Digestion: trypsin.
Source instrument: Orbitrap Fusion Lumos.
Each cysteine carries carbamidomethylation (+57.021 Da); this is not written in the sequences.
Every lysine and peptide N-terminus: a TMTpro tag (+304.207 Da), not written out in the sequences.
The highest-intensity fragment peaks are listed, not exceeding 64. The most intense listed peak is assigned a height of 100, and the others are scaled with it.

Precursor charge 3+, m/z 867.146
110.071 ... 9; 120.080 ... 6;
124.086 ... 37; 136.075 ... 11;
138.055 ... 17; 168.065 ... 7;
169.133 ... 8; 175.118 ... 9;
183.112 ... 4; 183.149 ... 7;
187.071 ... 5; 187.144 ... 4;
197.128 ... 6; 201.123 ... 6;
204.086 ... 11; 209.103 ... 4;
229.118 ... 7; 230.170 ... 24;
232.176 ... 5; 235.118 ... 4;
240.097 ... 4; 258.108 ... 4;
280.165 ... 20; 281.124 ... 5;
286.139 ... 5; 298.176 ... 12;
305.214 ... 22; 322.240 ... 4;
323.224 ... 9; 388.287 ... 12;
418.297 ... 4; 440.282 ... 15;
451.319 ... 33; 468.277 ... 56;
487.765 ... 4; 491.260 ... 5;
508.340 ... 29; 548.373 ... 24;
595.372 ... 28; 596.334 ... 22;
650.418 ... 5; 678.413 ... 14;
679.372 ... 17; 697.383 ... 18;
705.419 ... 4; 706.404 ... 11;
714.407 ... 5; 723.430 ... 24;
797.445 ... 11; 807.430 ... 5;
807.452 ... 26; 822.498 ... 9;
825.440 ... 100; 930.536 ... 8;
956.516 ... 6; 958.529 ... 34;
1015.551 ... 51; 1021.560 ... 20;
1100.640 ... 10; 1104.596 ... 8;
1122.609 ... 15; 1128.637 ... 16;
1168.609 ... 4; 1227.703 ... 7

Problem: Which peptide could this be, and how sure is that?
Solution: YQTQPVTLGEVEQVQSGK
Match confidence: 0.99

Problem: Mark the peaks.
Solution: 136.075 imm. Y; 169.133 int. PV-CO; 183.112 int. VT-H2O; 187.071 int. GE; 197.128 int. PV; 201.123 int. VT; 229.118 int. EV; 240.097 int. EQ-H2O; 258.108 int. EQ; 280.165 int. PVT-H2O; 286.139 int. GEV; 298.176 int. PVT; 305.214 cleaved tag; 440.282 a1+; 451.319 y1+; 468.277 b1+; 508.340 y2+; 595.372 y3+; 596.334 b2+; 679.372 b3-H2O+; 697.383 b3+; 705.419 y4-H2O+; 706.404 y4-NH3+; 723.430 y4+; 797.445 a4+; 807.430 b4-H2O+; 822.498 y5+; 825.440 b4+; 1021.560 b6+; 1104.596 b7-H2O+; 1122.609 b7+

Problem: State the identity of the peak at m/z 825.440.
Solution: m/z 825.440, ion b4+, the first 4 residues (YQTQ), charge 1+.

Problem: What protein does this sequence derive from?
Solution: Supervillin (Svil, Q8K4L3), residues 809 to 826.

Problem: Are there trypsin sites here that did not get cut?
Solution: No missed sites.